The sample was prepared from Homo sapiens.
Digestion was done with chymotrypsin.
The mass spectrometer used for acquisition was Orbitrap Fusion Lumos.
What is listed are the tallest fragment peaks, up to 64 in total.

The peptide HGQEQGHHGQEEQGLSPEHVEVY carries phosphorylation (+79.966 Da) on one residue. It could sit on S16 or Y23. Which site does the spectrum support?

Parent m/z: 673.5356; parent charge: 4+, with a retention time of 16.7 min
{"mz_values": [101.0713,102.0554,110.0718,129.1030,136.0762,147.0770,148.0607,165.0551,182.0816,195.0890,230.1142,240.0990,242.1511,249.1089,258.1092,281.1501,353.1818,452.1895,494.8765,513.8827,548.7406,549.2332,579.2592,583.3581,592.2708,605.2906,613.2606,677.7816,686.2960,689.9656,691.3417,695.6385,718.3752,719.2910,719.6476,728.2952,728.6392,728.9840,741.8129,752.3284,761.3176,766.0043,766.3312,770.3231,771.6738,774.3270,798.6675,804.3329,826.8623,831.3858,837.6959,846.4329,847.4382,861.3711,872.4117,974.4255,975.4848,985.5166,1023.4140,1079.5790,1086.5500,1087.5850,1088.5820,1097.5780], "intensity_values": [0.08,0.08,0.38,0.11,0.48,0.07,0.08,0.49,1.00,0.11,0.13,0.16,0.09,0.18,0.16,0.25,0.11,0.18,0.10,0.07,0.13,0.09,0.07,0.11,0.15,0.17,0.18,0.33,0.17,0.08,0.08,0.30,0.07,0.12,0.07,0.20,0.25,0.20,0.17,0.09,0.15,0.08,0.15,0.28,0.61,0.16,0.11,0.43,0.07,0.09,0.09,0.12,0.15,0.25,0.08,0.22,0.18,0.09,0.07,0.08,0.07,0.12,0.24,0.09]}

The site is S16, that is, HGQEQGHHGQEEQGLS(ph)PEHVEVY. ion(s): y1 at 182.0816, y2 at 281.1501 and b21+++ at 804.3329 | fits: S16 | does not fit: Y23.

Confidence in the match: 98%
Annotation: 182.0816 (y1) | 136.0762 (Imm-Y) | 804.3329 (b21+++) | 110.0718 (Imm-H) | 677.7816 (b12++) | 770.3231 (b14++) | 861.3711 (b16-H3PO4++) | 281.1501 (y2) | 974.4255 (b18-H3PO4++) | 728.2952 (b19+++) | 452.1895 (b4) | 613.2606 (b11++) | 741.8129 (b13++) | 258.1092 (int. QE) | 240.0990 (int. QE-H2O) | 774.3270 (b7) | 592.2708 (int. PEHVE) | 761.3176 (b20+++) | 230.1142 (int. QE-CO) | 548.7406 (b10++) | 195.0890 (b2) | 494.8765 (b13+++) | 691.3417 (int. PEHVEV) | 101.0713 (Imm-Q) | 872.4117 (y7) | 102.0554 (Imm-E) | 513.8827 (b14+++) | 826.8623 (b15++) | 1023.4140 (b18++)